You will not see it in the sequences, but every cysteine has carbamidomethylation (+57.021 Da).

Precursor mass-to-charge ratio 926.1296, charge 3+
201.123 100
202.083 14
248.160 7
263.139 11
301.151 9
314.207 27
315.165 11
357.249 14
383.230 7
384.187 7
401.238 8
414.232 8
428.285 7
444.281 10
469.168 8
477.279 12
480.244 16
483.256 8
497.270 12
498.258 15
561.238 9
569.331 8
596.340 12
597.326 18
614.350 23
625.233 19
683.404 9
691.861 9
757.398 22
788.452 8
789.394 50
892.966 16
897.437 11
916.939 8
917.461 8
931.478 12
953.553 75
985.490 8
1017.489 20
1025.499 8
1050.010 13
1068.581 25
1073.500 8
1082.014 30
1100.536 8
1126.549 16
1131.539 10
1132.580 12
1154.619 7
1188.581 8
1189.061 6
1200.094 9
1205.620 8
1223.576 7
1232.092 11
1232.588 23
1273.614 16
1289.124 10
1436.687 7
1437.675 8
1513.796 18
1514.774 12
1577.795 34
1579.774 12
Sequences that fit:
1. SLLSNVEGDNAVPM[+15.9949]QHN[+0.9840]NRPTQPLK: 95%
Mods: oxidation on M14 and deamidation on N17; Chemical formula: C116H190N36O41S; Calculated mass: 2775.3610 Da; Mass error: +2.2 ppm; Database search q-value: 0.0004; Protein's organism: Homo sapiens; Stretches of unproven order: S1-L2, G8-D9, N10-A11, P13-Q15, N18-R19, P20-Q22, P23-K25
Marked peaks: 201.123 [b2]; 202.083 [internal-SN]; 301.151 [internal-SNV]; 314.207 [b3]; 315.165 [internal-LSN]; 357.249 [y3]; 383.230 [b4-H2O]; 401.238 [b4]; 414.232 [internal-LSNV]; 477.279 [y8 2+]; 497.270 [b5-H2O]; 498.258 [b5-NH3]; 569.331 [y5-NH3]; 596.340 [b6-H2O]; 597.326 [b6-NH3]; 614.350 [b6]; 683.404 [y6]; 757.398 [y13-CH4SO 2+]; 789.394 [y13 2+]; 897.437 [b9-H2O]; 931.478 [y16 2+]; 953.553 [y8]; 985.490 [y18-CH4SO 2+]; 1017.489 [y18 2+]; 1050.010 [y19-CH4SO 2+]; 1068.581 [y9]; 1073.500 [y19-NH3 2+]; 1082.014 [y19 2+]; 1100.536 [b11]; 1131.539 [y20 2+]; 1188.581 [y21 2+]; 1200.094 [y22-CH4SO 2+]; 1205.620 [y10]; 1223.576 [y22-NH3 2+]; 1232.092 [y22 2+]; 1232.588 [y22 2+ isotope]; 1577.795 [y13]

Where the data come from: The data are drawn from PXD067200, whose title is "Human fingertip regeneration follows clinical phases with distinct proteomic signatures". Sample origin: Homo sapiens. Sample conditions: material: wound fluid; clinical group: fingertip amputation wound; treatment: silicone finger cap. Protein cleavage by trypsin. Run on Q Exactive HF.